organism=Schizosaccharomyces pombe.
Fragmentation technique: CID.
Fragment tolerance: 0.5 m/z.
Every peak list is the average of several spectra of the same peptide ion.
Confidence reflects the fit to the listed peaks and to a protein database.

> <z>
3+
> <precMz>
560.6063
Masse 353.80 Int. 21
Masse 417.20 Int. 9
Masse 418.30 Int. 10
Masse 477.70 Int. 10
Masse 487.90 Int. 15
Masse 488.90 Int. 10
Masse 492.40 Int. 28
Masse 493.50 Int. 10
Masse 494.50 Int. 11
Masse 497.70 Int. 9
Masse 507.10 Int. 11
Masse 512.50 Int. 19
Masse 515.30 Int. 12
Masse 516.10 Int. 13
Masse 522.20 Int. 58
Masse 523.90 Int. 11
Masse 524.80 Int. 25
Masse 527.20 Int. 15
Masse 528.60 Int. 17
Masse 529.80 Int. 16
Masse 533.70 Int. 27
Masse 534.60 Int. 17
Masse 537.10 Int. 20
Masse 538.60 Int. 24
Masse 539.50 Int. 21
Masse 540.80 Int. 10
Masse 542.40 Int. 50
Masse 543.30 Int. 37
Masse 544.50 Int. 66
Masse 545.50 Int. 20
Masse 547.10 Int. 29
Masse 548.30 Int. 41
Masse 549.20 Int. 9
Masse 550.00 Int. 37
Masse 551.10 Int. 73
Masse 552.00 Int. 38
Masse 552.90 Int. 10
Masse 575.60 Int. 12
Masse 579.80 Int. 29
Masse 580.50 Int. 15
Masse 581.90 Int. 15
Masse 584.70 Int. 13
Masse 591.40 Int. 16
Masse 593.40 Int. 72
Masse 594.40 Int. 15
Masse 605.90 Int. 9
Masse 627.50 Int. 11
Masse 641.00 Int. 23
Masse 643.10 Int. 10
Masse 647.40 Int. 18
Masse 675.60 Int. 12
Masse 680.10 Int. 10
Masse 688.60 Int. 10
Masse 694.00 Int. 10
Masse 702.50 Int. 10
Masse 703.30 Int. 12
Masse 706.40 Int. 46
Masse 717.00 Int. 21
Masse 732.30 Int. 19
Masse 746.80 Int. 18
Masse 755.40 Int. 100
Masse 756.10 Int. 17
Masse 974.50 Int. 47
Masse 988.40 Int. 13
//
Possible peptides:
  AVSETDELELADLM[Oxidation]K 0.99
Molecular formula: C70H118N16O29S
Matched intensity: 35%
Protein: Eukaryotic translation initiation factor 2 subunit alpha (tif211, P56286)
Taxon: Schizosaccharomyces pombe
Residues whose order the peaks leave open: A1-V2, S3-E4, T5-E7, D12-L13, M14-K15
Marked peaks:
y13++ 755.40
y5 593.40
b10++ 544.50
y4 522.20
b9 974.50
y6 706.40
b11++ 579.80
b7 732.30
y11++ 647.40
y5 isotope 594.40
b9++ 487.90
y7++ 418.30
b13++ 694.00